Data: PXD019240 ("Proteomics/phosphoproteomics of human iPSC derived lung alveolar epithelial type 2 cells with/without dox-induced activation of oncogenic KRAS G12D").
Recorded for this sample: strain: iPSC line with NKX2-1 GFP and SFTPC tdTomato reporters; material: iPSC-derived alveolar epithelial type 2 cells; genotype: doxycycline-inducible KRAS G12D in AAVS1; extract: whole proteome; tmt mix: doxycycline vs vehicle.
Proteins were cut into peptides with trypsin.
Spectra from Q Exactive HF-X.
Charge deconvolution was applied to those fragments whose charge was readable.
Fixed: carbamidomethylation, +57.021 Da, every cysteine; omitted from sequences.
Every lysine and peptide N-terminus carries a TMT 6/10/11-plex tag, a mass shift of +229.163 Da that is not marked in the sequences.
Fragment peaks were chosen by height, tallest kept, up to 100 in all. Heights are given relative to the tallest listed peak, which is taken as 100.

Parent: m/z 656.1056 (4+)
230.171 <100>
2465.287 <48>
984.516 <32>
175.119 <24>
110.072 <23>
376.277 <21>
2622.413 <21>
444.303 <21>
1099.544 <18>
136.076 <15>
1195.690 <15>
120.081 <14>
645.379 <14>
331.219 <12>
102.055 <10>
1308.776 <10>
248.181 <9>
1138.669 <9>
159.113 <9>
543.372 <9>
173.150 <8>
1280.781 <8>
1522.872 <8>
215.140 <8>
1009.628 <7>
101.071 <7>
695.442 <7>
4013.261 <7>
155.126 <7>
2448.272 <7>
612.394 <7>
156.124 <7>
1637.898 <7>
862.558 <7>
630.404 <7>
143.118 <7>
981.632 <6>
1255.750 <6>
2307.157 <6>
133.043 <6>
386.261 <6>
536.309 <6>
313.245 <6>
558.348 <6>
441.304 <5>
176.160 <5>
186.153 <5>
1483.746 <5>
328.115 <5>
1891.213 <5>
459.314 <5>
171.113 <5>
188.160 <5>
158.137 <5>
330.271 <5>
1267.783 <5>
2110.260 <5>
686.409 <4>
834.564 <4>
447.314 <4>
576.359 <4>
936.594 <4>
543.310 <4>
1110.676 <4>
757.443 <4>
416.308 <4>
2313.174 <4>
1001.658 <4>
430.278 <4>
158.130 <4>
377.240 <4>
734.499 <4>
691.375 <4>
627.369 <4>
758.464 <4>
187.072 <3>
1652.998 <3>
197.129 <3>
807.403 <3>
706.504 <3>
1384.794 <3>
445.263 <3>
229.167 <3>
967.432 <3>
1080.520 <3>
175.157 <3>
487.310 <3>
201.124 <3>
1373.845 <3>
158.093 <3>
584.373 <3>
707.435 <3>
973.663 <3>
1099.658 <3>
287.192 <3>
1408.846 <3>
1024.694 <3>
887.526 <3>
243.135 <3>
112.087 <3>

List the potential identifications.
FKQFEGLVDDCEYKR
Match probability: 0.99

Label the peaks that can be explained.
101.071 = immonium Q | 102.055 = immonium E | 112.087 = immonium R-17 | 120.081 = immonium F | 133.043 = immonium C(cam) | 136.076 = immonium Y | 158.093 = y(1)-17 | 175.119 = y(1) | 230.171 = whole tag | 377.240 = b(1) | 695.442 = y(3) | 706.504 = a(2) | 734.499 = b(2) | 834.564 = a(3) | 862.558 = b(3) | 981.632 = a(4) | 984.516 = y(5) | 1009.628 = b(4) | 1099.544 = y(6) | 1110.676 = a(5) | 1138.669 = b(5) | 1195.690 = b(6) | 1280.781 = a(7) | 1308.776 = b(7) | 1483.746 = y(10) | 1522.872 = b(9) | 1637.898 = b(10)

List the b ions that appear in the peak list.
b1, b2, b3, b4, b5, b6, b7, b9 and b10.